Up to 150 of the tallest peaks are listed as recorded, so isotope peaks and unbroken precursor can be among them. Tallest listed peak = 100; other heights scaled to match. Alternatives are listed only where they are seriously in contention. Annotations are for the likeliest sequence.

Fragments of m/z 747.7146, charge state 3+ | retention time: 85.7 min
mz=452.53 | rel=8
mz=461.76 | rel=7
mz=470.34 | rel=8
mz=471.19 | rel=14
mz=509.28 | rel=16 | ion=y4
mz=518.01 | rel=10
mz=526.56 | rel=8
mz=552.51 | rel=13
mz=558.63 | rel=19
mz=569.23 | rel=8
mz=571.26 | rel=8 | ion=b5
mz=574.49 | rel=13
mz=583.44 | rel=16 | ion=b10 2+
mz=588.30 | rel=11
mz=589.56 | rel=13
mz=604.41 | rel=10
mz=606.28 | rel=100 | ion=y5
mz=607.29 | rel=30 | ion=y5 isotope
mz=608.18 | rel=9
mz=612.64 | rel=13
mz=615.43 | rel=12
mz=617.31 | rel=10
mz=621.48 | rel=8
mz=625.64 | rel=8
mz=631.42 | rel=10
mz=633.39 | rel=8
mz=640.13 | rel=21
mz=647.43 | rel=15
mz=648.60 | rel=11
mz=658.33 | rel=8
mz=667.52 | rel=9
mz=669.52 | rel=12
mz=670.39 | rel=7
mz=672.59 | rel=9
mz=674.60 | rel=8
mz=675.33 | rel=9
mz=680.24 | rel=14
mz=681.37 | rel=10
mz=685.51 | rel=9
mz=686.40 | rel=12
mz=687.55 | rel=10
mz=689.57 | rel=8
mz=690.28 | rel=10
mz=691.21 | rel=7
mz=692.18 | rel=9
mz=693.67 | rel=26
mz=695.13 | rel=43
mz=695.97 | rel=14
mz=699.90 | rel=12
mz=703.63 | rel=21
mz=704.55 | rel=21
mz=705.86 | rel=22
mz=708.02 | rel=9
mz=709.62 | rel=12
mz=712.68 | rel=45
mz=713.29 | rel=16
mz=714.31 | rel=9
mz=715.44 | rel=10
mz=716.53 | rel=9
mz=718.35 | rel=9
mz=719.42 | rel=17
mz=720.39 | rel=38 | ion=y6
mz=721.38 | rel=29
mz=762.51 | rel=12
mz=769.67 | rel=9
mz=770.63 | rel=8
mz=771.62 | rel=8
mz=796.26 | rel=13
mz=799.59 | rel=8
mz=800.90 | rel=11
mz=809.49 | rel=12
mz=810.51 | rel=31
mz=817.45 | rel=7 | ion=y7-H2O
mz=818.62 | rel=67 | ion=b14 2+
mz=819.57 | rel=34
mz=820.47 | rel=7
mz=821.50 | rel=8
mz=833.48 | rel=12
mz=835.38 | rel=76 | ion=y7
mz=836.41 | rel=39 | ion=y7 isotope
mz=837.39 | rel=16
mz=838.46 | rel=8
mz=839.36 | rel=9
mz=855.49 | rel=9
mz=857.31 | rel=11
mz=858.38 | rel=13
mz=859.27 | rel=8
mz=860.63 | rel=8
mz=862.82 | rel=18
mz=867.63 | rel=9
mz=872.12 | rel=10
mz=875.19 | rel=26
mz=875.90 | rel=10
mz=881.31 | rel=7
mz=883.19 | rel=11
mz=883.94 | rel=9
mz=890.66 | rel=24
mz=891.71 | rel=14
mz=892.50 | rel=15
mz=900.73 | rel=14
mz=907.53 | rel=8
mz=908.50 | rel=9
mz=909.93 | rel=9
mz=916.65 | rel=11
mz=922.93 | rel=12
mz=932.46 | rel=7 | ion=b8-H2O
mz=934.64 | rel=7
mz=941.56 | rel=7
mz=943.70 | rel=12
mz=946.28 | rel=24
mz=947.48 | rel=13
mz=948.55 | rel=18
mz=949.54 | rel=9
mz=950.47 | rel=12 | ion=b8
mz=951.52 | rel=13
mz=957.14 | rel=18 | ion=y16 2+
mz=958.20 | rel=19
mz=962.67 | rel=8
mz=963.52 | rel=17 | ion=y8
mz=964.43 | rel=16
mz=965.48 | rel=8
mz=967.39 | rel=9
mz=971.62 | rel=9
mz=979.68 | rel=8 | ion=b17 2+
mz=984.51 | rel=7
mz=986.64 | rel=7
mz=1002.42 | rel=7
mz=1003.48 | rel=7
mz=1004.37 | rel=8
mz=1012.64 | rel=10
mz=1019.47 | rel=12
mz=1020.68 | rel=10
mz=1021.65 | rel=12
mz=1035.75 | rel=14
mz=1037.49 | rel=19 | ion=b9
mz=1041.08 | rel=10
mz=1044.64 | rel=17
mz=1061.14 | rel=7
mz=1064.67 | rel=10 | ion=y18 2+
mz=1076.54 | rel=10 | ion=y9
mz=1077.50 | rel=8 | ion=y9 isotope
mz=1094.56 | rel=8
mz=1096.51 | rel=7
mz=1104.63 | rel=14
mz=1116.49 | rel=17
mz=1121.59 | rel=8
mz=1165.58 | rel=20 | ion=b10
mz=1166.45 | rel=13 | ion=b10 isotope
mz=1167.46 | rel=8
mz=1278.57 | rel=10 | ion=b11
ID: LSQLEEHLSQLQDNPPQEK(+8)
Probability: 99%
Alternatives: none in contention
Modifications: a heavy SILAC label on K19; Calculated monoisotopic mass: 2240.1164 Da; Error: +2.5 ppm; Matched intensity: 26%; Protein's organism: Homo sapiens; Measured neutral mass: 2240.122 Da; Order not fixed by the main ion series: S2-Q3, L4-E5, E6-L8, P16-Q17, E18-K19

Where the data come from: Source species: Homo sapiens. Digestion: trypsin. Mass spectrometer: LTQ Orbitrap Velos. Fragmentation method: CID. Fragment tolerance: 0.5 m/z.